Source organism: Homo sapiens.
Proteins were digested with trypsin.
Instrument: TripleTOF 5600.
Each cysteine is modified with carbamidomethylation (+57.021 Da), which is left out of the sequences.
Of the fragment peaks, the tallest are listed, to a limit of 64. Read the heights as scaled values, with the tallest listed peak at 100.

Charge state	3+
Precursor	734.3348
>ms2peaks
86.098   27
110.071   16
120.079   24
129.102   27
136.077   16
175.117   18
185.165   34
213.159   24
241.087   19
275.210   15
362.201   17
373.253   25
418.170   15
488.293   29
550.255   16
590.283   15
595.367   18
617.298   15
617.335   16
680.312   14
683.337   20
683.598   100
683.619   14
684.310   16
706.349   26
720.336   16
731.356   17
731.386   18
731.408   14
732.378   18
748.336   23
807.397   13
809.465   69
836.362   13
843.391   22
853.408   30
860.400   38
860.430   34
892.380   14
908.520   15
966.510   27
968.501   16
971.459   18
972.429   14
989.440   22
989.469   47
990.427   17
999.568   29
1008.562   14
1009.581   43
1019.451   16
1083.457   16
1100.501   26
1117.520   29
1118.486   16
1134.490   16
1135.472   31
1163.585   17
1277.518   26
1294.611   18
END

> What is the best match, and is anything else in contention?
LVYSTCSLCQEENEDVVR (firm)

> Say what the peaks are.
860.40: y7+, 185.17: a2+, 1117.52: y9+, 86.10: imm L/I, 1100.50: y9-NH3+, 1277.52: y10+, 373.25: y3+, 213.16: b2+, 989.44: y8+, 843.39: y7-NH3+, 175.12: y1+, 731.36: y6+, 136.08: imm Y, 617.34: y5+, 550.26: y9-H2O++, 972.43: y8-NH3+

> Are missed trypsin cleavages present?
No site was missed.